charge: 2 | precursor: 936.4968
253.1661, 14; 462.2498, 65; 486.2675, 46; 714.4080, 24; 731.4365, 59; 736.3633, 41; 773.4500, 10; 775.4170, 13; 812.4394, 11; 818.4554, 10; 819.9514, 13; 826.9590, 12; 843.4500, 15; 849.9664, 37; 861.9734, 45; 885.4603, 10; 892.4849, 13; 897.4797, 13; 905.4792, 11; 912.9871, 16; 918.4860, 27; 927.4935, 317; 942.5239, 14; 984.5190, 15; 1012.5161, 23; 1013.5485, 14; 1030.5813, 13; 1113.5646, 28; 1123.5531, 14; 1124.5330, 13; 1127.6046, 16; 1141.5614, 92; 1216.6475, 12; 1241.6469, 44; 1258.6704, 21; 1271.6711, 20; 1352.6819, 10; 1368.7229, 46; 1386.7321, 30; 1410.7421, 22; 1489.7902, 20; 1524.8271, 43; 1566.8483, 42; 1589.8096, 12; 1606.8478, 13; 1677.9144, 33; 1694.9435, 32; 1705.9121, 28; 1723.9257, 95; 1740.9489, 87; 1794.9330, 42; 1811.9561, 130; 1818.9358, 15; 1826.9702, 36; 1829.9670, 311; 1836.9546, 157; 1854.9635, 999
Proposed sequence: ESIRQGGNAVEIRRGVM
ID confidence: 99%
Molecular formula: C76H134N28O25S
Bonds covered: 9 of 16
Protein match: Chaperonin homolog Hsp-60, mitochondrial (hsp-60, P50140)
Organism: Caenorhabditis elegans
Stretches of unproven order: E1-R4, G6-N8, A9-V10, I12-R13
Fragment ions:
* 927.49 = precursor-H2O 2+
* 1141.56 = b11
* 462.25 = y4
* 731.44 = y6
* 1368.72 = y13-H2O
* 486.27 = b4
* 861.97 = b16 2+
* 1241.65 = y12-NH3
* 1524.83 = y14-H2O
* 1566.85 = b14
* 1386.73 = y13
* 1705.91 = b16-NH3
* 1113.56 = a11
* 714.41 = y6-NH3
* 1012.52 = b10
* 1410.74 = b13
* 1258.67 = y12
* 1127.60 = y10-NH3
* 984.52 = a10
* 843.45 = y7-NH3
* 1123.55 = b11-H2O
* 942.52 = y8-NH3
* 1013.55 = y9-NH3
* 1124.53 = b11-NH3
* 1030.58 = y9
* 819.95 = y15-NH3 2+
* 1606.85 = b15-NH3
* 775.42 = b14-NH3 2+
* 812.44 = b15 2+

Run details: The sample was obtained from Caenorhabditis elegans. Experimental condition: strain: syp-4::ha(ie29); gfp::cosa-1(meIs8); genotype: HA-tagged SYP-4, GFP-tagged COSA-1; material: meiotic nuclei from germline; time: young adult (48 hours after L1); medium: peptone-enriched nematode growth medium with E. coli OP50; treatment: bait: anti-HA antibody (SYP-4::HA); extract: anti-HA immunoprecipitation, in-gel digestion. The proteins were cleaved with chymotrypsin.